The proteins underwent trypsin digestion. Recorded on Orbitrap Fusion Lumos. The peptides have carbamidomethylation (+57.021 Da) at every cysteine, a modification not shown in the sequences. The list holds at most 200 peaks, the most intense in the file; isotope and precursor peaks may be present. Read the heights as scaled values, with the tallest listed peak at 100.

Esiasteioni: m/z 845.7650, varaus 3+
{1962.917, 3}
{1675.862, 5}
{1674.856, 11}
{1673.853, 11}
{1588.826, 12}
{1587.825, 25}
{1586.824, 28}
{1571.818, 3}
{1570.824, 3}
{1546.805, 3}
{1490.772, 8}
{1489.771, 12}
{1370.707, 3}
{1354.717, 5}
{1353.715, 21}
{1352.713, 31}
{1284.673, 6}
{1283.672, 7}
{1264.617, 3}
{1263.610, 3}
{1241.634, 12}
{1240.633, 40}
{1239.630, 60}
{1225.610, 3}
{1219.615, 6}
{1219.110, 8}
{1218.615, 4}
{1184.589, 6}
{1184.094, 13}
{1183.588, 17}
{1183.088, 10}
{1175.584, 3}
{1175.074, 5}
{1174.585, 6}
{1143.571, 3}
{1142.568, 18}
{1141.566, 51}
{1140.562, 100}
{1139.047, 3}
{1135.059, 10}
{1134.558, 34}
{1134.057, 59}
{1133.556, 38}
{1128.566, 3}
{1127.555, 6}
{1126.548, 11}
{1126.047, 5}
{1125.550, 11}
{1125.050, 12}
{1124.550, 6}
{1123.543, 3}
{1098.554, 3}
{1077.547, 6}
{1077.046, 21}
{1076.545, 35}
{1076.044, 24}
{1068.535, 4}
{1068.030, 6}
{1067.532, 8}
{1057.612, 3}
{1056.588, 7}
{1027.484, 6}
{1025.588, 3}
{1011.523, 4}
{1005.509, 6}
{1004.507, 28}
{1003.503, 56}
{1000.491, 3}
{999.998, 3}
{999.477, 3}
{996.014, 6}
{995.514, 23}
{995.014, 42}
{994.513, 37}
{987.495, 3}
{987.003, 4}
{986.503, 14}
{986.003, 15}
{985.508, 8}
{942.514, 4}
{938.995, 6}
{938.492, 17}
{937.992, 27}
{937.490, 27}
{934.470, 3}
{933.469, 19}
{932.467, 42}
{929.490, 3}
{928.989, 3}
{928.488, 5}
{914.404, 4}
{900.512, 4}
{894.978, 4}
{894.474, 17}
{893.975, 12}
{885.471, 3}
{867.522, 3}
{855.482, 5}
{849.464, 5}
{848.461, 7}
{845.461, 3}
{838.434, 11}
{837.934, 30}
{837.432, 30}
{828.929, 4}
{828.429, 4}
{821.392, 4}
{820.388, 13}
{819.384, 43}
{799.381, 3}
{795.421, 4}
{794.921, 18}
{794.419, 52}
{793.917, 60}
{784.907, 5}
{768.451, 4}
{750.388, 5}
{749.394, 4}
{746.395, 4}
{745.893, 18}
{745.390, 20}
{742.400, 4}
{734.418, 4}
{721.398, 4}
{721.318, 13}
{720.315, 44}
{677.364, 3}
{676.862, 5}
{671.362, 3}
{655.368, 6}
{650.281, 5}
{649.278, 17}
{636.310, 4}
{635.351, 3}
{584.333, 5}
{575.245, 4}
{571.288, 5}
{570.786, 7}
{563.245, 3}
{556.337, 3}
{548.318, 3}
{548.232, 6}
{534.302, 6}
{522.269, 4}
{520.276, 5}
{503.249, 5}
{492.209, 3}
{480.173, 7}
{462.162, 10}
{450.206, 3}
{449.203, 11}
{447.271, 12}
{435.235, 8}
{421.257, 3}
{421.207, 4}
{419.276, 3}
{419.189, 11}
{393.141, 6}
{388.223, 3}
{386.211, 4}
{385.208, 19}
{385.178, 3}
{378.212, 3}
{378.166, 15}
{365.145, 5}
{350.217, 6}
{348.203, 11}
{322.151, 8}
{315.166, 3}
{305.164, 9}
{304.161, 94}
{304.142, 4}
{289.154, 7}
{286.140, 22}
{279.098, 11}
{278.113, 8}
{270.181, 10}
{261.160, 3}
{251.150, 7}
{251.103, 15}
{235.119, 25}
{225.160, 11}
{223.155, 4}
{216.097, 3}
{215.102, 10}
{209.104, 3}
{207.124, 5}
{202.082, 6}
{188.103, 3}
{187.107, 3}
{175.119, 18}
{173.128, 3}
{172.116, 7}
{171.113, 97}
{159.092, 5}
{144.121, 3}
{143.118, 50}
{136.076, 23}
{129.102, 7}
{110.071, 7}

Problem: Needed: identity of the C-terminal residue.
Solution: Arginine, i.e. R.

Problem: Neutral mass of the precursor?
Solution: The calculation (m/z − 1.00728) × 3 returns 2534.273 Da.

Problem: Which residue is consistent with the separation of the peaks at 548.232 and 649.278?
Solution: It works out to 101.046, which fits threonine (T) (residue mass 101.048).

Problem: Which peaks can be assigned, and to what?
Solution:
- 110.07: H immonium
- 136.08: Y immonium
- 143.12: a2
- 144.12: a2 M+1
- 171.11: b2
- 172.12: b2 M+1
- 175.12: y1
- 187.11: internal-VD-CO
- 202.08: internal-NS
- 207.12: internal-PH-CO
- 209.10: internal-HA
- 215.10: internal-VD
- 223.16: internal-HL-CO
- 235.12: internal-PH
- 251.10: internal-DY-CO
- 251.15: internal-HL
- 270.18: b3
- 278.11: internal-YN
- 279.10: internal-DY
- 286.14: internal-AVD
- 304.14: internal-SPH-H2O
- 304.16: y2
- 305.16: y2 M+1
- 315.17: internal-NSL
- 322.15: internal-SPH
- 348.20: internal-PHL
- 350.22: internal-HLV
- 365.15: internal-YNS
- 378.17: internal-VDY
- 385.21: b4
- 386.21: b4 M+1
- 393.14: internal-DYN
- 419.19: y3
- 421.26: internal-LVHA
- 435.24: internal-LSPH
- 447.27: internal-PHLV
- 449.20: internal-AVDY
- 450.21: internal-AVDY M+1
- 480.17: internal-DYNS
- 492.21: internal-VDYN
- 548.23: y4
- 570.79: y10++
- 571.29: y10++ M+1
- 584.33: internal-PHLVH
- 649.28: y5
- 650.28: y5 M+1
- 655.37: internal-PHLVHA
- 676.86: y12++
- 677.36: y12++ M+1
- 720.32: y6
- 721.32: y6 M+1
- 745.39: y13++
- 745.89: y13++ M+1
- 746.40: y13++ M+2
- 784.91: y14-H2O++
- 793.92: y14++
- 794.42: y14++ M+1
- 794.92: y14++ M+2
- 795.42: y14++ M+3
- 819.38: y7
- 820.39: y7 M+1
- 821.39: y7 M+2
- 828.43: y15-H2O++
- 828.93: y15-H2O++ M+1
- 837.43: y15++
- 837.93: y15++ M+1
- 838.43: y15++ M+2
- 893.98: y16++
- 894.47: y16++ M+1
- 894.98: y16++ M+2
- 928.49: y17-H2O++
- 928.99: y17-H2O++ M+1
- 929.49: y17-H2O++ M+2
- 932.47: y8
- 933.47: y8 M+1
- 934.47: y8 M+2
- 937.49: y17++
- 937.99: y17++ M+1
- 938.49: y17++ M+2
- 939.00: y17++ M+3
- 994.51: y18++
- 995.01: y18++ M+1
- 995.51: y18++ M+2
- 996.01: y18++ M+3
- 1003.50: y9
- 1004.51: y9 M+1
- 1005.51: y9 M+2
- 1067.53: y19-NH3++
- 1068.03: y19-NH3++ M+1
- 1068.54: y19-NH3++ M+2
- 1076.04: y19++
- 1076.55: y19++ M+1
- 1077.05: y19++ M+2
- 1077.55: y19++ M+3
- 1123.54: y10-NH3
- 1124.55: y20-H2O++
- 1125.05: y20-NH3++
- 1125.55: y20-NH3++ M+1
- 1126.05: y20-NH3++ M+2
- 1126.55: y20-NH3++ M+3
- 1133.56: y20++
- 1134.06: y20++ M+1
- 1134.56: y20++ M+2
- 1135.06: y20++ M+3
- 1140.56: y10
- 1141.57: y10 M+1
- 1142.57: y10 M+2
- 1143.57: y10 M+3
- 1174.59: y21-NH3++
- 1183.09: y21++
- 1183.59: y21++ M+1
- 1184.09: y21++ M+2
- 1184.59: y21++ M+3
- 1218.62: y22++
- 1219.11: y22++ M+1
- 1219.62: y22++ M+2
- 1239.63: y11
- 1240.63: y11 M+1
- 1241.63: y11 M+2
- 1352.71: y12
- 1353.72: y12 M+1
- 1354.72: y12 M+2
- 1489.77: y13
- 1490.77: y13 M+1
- 1586.82: y14
- 1587.83: y14 M+1
- 1588.83: y14 M+2
- 1673.85: y15
- 1674.86: y15 M+1
- 1675.86: y15 M+2

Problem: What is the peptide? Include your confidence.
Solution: VAVDYNSLSPHLVHALVATEDER, 99%

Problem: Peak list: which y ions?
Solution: y1, y2, y3, y4, y5, y6, y7, y8, y9, y10, y11, y12, y13, y14, y15, y16, y17, y18, y19, y20, y21 and y22.

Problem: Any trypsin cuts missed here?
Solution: No.

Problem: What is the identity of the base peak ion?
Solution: The ion at m/z 1140.562 is y10, corresponding to the last 10 residues (HALVATEDER), charge 1+.

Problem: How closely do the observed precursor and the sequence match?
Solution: Compared with the calculated m/z (845.7661), the error amounts to -1.3 ppm.